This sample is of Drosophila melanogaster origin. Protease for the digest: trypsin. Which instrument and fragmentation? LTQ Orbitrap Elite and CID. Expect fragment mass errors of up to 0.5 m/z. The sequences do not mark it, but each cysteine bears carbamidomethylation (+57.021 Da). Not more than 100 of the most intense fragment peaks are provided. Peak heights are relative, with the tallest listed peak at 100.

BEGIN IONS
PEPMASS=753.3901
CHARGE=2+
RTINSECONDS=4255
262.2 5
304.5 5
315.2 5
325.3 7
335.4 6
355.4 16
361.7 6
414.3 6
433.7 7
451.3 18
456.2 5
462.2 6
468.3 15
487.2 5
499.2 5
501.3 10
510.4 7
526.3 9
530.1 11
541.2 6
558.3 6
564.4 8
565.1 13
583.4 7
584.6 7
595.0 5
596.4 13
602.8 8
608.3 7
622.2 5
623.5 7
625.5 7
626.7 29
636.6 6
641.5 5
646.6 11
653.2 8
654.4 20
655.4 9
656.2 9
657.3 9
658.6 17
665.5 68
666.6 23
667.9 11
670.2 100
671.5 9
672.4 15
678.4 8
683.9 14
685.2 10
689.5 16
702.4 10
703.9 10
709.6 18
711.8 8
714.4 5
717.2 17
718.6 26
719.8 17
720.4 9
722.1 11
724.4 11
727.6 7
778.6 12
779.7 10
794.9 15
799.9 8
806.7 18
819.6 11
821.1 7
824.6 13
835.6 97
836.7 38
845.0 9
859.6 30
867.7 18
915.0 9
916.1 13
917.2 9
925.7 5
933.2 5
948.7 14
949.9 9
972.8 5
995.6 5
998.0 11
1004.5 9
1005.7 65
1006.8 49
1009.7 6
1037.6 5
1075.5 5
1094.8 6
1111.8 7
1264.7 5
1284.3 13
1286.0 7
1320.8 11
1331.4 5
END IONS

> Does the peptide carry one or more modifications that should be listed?
No, none.

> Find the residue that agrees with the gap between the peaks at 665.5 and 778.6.
The interval measures 113.1 and matches leucine or isoleucine (L/I), residue mass 113.1.

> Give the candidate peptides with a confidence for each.
ANEWGLGLTLFER (0.99)

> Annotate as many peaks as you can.
451.3 y3
564.4 y4
665.5 y5
778.6 y6
835.6 y7
948.7 y8
1005.7 y9
1320.8 y11
315.2 b3
501.3 b4
558.3 b5
671.5 b6
654.4 b6-17
824.6 b8-17
1037.6 b10-18
655.4 b6-17+i
666.6 y5+i
836.7 y7+i
1006.8 y9+i

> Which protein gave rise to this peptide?
Uncharacterized protein, isoform B (EP(2)2054, A1Z9K0), residues 807 to 819; it is shared, with other genes numbering 2.

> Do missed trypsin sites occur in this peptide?
No, none.

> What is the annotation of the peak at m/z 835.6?
m/z 835.6 is due to y7, that is, the last 7 residues (GLTLFER), charge 1+.